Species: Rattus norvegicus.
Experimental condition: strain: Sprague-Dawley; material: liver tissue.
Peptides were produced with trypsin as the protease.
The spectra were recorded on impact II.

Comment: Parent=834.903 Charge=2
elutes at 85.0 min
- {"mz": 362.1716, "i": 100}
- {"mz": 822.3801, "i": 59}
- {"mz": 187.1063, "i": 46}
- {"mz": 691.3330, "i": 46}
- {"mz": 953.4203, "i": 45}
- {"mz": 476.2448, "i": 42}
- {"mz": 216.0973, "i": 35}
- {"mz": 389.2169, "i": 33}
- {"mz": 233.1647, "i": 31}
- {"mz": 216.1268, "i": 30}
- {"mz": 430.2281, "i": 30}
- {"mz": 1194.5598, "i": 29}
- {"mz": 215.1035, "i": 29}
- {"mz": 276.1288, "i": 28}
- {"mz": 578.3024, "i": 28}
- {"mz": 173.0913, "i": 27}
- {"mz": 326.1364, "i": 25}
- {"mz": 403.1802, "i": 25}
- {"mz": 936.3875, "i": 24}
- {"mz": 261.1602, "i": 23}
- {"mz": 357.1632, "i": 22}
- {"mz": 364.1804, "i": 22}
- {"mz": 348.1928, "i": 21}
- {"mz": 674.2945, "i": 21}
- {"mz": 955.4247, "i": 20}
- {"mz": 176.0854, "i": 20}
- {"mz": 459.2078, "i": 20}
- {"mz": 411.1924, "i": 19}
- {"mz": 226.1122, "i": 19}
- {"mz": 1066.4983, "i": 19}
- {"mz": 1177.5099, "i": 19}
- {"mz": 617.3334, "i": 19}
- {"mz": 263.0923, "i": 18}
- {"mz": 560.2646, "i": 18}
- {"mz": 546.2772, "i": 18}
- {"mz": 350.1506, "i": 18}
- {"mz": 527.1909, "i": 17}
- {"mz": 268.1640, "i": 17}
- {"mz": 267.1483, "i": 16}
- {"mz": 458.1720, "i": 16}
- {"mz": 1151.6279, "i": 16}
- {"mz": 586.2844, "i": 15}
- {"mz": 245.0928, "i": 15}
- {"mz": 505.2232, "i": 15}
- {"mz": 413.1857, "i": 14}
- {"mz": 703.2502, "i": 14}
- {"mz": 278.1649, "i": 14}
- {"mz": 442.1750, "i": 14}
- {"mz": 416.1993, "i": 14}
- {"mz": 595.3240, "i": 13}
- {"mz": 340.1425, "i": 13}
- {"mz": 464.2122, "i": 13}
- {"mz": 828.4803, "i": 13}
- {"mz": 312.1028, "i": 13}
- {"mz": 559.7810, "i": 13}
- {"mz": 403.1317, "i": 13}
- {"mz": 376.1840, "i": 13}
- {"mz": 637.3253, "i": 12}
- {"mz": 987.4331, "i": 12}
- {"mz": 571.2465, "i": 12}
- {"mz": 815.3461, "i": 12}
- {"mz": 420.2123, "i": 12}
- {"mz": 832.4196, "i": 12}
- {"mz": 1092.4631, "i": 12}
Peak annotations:
362.1716  b3
822.3801  y7
187.1063  a2
691.3330  y6
953.4203  y8
476.2448  y4
389.2169  internal FLQ
1194.5598  y10
215.1035  b2
403.1802  y7-17^2
936.3875  y8-17
348.1928  y3
1066.4983  y9
560.2646  y5-17
586.2844  b5-17
Putative IDs:
1. VDFLQLMMNTQNSK (confidence 0.99)
Matched intensity: 38% | Bond coverage: 9 of 13 | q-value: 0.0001 | Taxon: Rattus norvegicus | Residues whose order the peaks leave open: V1-D2, N9-T10, N12-K14